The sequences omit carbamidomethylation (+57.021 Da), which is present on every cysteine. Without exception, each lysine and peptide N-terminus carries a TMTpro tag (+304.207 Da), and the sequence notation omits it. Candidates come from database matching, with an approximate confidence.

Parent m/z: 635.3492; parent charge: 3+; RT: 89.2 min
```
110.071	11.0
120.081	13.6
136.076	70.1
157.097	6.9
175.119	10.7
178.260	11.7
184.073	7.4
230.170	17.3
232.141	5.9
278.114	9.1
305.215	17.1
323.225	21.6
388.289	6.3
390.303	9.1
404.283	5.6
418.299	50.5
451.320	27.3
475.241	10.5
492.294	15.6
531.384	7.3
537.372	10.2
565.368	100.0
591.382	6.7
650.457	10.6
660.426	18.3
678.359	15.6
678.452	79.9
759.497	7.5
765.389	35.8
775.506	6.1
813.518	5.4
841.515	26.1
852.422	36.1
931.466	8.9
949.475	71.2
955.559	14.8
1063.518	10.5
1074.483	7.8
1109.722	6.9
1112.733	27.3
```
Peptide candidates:
1. LFIYNPSSGEFLGR: very strong
Modifications: only the fixed ones | Chemical formula: C83[13C]7H135N19[15N]2O24 | Calculated mass: 1903.0164 Da | Precursor mass error: +4.9 ppm | Explained intensity: 76% | Observed mass: 1903.026 Da
Annotation: [(120.081, "Imm-F"), (136.076, "Imm-Y"), (175.119, "y1"), (232.141, "y2"), (278.114, "int. YN"), (305.215, "cleaved tag"), (390.303, "a1"), (418.299, "b1"), (475.241, "y9(2+)"), (492.294, "y4"), (537.372, "a2"), (565.368, "b2"), (650.457, "a3"), (678.359, "y6"), (678.452, "b3"), (765.389, "y7"), (813.518, "a4"), (841.515, "b4"), (852.422, "y8"), (931.466, "y9-18"), (949.475, "y9"), (955.559, "b5"), (1063.518, "y10")]

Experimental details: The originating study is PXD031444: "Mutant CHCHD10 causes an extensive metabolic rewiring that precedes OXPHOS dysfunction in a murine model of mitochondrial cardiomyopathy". The sample derives from Mus musculus. Experimental condition: material: heart. Proteolysis was carried out with trypsin. The instrument was Orbitrap Fusion Lumos, and the fragmentation method was HCD.